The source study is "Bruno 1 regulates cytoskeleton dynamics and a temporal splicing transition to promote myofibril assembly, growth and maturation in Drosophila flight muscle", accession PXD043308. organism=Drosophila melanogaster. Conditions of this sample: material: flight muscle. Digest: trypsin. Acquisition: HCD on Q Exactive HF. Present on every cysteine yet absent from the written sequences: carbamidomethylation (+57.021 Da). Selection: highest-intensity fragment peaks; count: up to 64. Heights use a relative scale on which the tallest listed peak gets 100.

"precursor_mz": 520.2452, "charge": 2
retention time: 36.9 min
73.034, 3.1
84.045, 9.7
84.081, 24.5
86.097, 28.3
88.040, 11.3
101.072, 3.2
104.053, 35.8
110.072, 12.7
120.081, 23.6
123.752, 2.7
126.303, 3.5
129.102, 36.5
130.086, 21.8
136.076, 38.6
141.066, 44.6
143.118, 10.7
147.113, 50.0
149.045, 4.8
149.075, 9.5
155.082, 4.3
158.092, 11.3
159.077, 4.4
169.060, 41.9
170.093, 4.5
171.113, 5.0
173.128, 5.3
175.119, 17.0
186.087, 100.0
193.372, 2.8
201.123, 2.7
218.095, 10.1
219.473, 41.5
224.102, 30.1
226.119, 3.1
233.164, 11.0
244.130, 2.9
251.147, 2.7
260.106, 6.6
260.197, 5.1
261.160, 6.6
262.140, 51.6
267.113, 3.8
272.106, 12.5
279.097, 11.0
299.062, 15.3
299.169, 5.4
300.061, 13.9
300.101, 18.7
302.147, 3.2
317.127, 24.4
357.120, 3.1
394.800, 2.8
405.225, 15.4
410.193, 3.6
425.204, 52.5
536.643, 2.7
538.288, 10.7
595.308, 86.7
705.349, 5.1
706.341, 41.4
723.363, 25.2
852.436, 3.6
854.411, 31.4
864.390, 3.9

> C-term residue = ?
K, that is, lysine.

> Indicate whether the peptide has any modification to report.
No.

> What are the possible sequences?
#1 ANMQGLYDK 99%

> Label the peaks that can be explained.
84.045 imm(Q-NH3); 84.081 imm(K-NH3); 86.097 imm(L/I); 88.040 imm(D); 101.072 imm(Q); 104.053 imm(M); 129.102 y1-H2O+; 130.086 y1-NH3+; 136.076 imm(Y); 143.118 GL-CO internal; 147.113 y1+; 158.092 a2+; 169.060 b2-NH3+; 171.113 GL internal; 186.087 b2+; 244.130 y2-H2O+; 260.106 MQ internal; 262.140 y2+; 279.097 YD internal; 299.169 QGL internal; 300.101 b3-NH3+; 317.127 b3+; 425.204 y3+; 538.288 y4+; 595.308 y5+; 706.341 y6-NH3+; 723.363 y6+; 854.411 y7+